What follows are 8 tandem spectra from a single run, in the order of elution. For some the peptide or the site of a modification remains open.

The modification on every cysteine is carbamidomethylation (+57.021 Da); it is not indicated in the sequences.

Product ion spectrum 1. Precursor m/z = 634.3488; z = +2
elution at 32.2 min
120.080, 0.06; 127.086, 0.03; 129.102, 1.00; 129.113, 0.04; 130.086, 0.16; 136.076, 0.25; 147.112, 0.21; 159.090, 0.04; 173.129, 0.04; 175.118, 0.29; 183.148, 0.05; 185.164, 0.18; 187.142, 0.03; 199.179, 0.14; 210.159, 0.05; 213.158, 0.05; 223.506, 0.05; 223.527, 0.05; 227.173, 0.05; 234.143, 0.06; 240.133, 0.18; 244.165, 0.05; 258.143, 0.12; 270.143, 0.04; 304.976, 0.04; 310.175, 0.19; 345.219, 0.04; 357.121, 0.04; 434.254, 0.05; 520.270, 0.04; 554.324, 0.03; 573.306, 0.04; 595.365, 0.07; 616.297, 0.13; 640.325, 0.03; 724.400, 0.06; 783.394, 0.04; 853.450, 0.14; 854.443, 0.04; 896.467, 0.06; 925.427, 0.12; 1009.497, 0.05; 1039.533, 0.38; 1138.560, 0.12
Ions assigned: y1+ (175.118); y3+ (345.219); y5+ (595.365); y6+ (724.400); y7+ (853.450); y8+ (1039.533); y8++ (520.270); b2-H2O+ (210.159); Imm-R (129.113); Imm-W (159.090)
Best candidate: KVWEEHLVAR selected as M+1 (prob. 99%)
Modified residues: none
Observed mass: 1266.683 Da (M+1 peak)

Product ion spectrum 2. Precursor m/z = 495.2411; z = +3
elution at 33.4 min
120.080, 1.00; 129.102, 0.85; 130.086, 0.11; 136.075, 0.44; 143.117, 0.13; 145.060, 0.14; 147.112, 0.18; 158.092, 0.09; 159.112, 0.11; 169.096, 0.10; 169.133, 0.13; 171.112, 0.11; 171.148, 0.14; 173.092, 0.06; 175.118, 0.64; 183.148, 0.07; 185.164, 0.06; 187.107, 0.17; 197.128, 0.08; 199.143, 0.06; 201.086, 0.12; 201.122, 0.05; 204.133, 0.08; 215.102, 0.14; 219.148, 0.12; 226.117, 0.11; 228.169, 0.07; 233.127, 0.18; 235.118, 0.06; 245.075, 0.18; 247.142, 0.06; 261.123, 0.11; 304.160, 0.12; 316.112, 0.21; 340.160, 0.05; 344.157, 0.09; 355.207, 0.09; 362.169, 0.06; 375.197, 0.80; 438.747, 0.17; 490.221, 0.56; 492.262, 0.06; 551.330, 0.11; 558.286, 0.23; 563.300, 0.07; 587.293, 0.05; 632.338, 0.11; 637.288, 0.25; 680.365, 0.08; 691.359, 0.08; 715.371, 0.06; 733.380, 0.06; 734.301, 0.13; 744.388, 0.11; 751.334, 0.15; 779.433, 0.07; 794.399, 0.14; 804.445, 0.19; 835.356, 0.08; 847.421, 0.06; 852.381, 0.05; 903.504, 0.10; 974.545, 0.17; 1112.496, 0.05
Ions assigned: y1+ (175.118); y2+ (304.160); y3+ (375.197); y4+ (490.221); y5+ (637.288); y6+ (751.334); y7+ (852.381); y9+ (1112.496); b2+ (145.060); b6+ (632.338); b7+ (733.380); b8+ (847.421); y1-NH3+ (158.092); y6-NH3+ (734.301); y7-NH3+ (835.356); b3-H2O+ (226.117); b7-H2O+ (715.371); internal SV-CO (159.112); internal SV-H2O (169.096); internal AE-CO (173.092); internal SV (187.107); internal AE (201.086); internal VK (228.169); internal PY-CO (233.127); internal PY (261.123); internal DAE (316.112); internal PYT-H2O (344.157); internal PYT (362.169); Imm-F (120.080); Imm-Y (136.075)
Best candidate: GSVKPYTNFDAER (prob. 99%)
Modified residues: none
Observed mass: 1482.701 Da
Cleavage: one end was not made by the enzyme

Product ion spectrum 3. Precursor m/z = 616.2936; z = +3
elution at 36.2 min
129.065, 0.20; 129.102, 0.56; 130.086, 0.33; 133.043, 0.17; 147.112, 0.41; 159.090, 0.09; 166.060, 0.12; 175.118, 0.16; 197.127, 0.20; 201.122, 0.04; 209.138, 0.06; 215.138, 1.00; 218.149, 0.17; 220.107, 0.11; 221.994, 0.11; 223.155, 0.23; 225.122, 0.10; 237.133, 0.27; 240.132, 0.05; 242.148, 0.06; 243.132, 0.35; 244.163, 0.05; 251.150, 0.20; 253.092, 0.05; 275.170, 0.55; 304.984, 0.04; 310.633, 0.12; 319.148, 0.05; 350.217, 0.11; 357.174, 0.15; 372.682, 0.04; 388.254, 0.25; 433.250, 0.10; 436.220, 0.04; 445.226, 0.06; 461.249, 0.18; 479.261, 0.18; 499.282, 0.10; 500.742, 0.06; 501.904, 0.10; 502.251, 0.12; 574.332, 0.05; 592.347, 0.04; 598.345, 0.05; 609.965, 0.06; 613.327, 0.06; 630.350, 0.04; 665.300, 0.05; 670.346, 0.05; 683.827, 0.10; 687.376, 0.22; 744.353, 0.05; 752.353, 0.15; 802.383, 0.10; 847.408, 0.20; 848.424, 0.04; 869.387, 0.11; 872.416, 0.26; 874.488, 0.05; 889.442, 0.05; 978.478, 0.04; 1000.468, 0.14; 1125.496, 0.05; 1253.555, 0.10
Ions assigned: no assignments
Best candidate: not identified
Observed mass: 1845.859 Da

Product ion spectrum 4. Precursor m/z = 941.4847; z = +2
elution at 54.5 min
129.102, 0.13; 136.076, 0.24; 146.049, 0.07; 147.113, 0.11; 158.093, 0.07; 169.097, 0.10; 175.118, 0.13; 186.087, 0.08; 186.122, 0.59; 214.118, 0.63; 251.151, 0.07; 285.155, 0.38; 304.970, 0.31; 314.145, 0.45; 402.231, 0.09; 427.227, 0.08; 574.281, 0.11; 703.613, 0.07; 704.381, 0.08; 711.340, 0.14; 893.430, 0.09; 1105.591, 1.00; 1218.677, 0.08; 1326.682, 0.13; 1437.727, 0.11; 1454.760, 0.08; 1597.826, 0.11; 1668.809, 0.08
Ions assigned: y1+ (147.113); y4+ (402.231); y6+ (574.281); y7+ (711.340); y11+ (1105.591); y12+ (1218.677); y15+ (1597.826); b2+ (214.118); b3+ (285.155); y1-H2O+ (129.102); a2+ (186.122); Imm-Y (136.076)
Best candidate: NVAYDTLPVVVHGN[Deamidated]GPTK (prob. 85%)
Modified residues: deamidation on N14
Observed mass: 1880.955 Da

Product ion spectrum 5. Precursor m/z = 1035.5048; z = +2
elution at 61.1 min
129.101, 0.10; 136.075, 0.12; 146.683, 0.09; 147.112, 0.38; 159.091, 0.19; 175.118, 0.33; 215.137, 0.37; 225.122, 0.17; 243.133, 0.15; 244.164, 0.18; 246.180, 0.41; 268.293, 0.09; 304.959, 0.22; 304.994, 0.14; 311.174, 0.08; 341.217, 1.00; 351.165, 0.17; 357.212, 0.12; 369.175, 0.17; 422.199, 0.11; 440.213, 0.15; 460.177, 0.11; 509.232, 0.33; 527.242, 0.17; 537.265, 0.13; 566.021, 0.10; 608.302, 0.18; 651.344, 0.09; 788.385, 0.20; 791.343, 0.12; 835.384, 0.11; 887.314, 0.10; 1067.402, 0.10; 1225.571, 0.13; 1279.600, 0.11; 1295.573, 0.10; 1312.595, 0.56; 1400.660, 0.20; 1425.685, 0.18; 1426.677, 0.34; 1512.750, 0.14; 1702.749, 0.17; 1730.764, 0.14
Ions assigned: y1+ (147.112); y2+ (246.180); y6+ (788.385); y9+ (1225.571); y10+ (1312.595); y11+ (1425.685); b2+ (243.133); y1-H2O+ (129.101); y3-H2O+ (357.212); y10-NH3+ (1295.573); b2-H2O+ (225.122); b4-H2O+ (369.175); b5-H2O+ (440.213); b6-H2O+ (527.242); b13-H2O+ (1400.660); a2+ (215.137); Imm-W (159.091); y11+ M+1 (1426.677)
Best candidate: ELGSASVISWNHHEFEVK selected as M+1 (prob. 90%)
Modified residues: none
Observed mass: 2068.995 Da (M+1 peak)

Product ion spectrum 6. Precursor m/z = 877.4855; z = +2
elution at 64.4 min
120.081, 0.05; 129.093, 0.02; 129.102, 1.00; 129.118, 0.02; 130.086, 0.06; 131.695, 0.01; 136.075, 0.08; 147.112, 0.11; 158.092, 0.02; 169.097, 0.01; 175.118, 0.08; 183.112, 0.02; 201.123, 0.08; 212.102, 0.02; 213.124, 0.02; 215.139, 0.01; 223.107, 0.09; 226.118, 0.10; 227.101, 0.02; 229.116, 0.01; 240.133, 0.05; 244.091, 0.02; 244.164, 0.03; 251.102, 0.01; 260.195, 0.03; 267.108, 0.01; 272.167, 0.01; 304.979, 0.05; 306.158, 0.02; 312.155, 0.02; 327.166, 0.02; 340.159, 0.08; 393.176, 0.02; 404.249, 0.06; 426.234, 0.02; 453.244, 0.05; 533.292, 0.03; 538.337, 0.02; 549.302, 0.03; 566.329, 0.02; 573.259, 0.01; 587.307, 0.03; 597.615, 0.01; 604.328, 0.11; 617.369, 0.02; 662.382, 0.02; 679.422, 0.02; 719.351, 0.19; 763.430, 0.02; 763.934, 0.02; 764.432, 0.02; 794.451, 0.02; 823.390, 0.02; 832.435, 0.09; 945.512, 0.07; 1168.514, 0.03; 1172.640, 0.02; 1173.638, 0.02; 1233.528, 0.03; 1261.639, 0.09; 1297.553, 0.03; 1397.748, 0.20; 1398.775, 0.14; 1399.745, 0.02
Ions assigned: y1+ (147.112); y2+ (260.195); y4+ (404.249); y5+ (533.292); y6+ (604.328); y7+ (719.351); y8+ (832.435); y9+ (945.512); y11+ (1172.640); y13+ (1397.748); y14++ (763.430); b2+ (229.116); y1-H2O+ (129.102); y1-NH3+ (130.086); y6-NH3+ (587.307); a2+ (201.123); internal PQN (340.159); internal PQNL (453.244); internal PQNLL (566.329); y14++ M+1 (763.934); y14++ M+2 (764.432); y11+ M+1 (1173.638)
Best candidate: DLKPQNLLIN[Deamidated]AEGSIK (prob. 99%)
Modified residues: deamidation on N10
Observed mass: 1752.956 Da

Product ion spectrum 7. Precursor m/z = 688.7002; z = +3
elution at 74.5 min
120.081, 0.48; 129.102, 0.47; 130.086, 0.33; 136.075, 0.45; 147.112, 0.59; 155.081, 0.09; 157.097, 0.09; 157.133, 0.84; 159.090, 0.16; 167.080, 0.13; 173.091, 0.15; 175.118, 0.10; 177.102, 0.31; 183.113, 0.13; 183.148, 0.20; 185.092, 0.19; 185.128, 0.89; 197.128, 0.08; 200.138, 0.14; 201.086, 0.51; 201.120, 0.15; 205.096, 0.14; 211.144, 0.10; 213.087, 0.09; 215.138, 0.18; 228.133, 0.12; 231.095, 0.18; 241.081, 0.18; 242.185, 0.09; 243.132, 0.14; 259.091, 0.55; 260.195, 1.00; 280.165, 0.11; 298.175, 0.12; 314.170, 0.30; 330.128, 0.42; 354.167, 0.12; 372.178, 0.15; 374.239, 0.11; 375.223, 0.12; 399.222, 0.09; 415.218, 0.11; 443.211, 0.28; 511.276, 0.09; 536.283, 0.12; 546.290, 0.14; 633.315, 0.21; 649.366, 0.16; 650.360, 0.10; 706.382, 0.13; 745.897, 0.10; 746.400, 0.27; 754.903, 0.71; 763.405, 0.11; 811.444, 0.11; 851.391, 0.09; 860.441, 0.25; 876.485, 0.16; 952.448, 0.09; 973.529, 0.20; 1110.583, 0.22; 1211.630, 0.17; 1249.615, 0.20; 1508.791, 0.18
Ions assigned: y1+ (147.112); y2+ (260.195); y3+ (375.223); y5+ (546.290); y6+ (633.315); y7+ (746.400); y8+ (860.441); y9+ (973.529); y10+ (1110.583); y11+ (1211.630); y13++ (706.382); y14+ (1508.791); y14++ (754.903); y15++ (811.444); b2+ (185.128); b3+ (314.170); b4+ (443.211); y1-H2O+ (129.102); y1-NH3+ (130.086); y2-H2O+ (242.185); y14-H2O++ (745.897); a2+ (157.133); a4+ (415.218); internal PS-CO (157.097); internal PS-H2O (167.080); internal AE-CO (173.091); internal SL-H2O (183.113); internal LP-CO (183.148); internal PS (185.092); internal LT-H2O (197.128); internal LN-CO (200.138); internal AE (201.086); internal SL (201.120); internal LP (211.144); internal LT (215.138); internal LN (228.133); internal EE-CO (231.095); internal EE-H2O (241.081); internal EL (243.132); internal EE (259.091); internal LPS-H2O (280.165); internal LPS (298.175); internal AEE (330.128); internal PSLT (399.222); internal PSLTH (536.283); internal PSLTHL (649.366)
Best candidate: LAEELPSLTHLNLSGNN[Deamidated]LK (prob. 75%); alternatively LAEELPSLTHLNLSGN[Deamidated]NLK (prob. 20%)
Positional isomers that this scan does not fully resolve.
Observed mass: 2063.079 Da

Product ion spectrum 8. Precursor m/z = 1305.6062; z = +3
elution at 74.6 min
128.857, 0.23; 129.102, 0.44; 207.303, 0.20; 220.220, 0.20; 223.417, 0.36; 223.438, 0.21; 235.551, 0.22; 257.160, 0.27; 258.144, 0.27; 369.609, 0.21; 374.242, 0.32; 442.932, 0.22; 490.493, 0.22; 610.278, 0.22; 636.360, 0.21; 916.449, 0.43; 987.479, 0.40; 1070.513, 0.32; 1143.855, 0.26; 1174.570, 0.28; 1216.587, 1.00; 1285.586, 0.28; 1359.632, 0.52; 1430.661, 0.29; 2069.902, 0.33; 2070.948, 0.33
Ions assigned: y3+ (374.242); y8+ (916.449); y9+ (987.479); y11+ (1359.632); b10+ (1216.587); y1-H2O+ (129.102); y2-H2O+ (257.160); y2-NH3+ (258.144)
Best candidate: KAVEFHEDLFPDTAGSVPASDAHMWWAGDNQQVQK selected as M+3 (prob. 60%)
Observed mass: 3913.797 Da (M+3 peak)

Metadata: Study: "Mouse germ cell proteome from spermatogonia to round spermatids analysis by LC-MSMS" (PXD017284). Derived from Mus musculus. Sample details: material: male germ cells; fraction: fraction 2. Protein cleavage by trypsin. Setup: Q Exactive HF, HCD.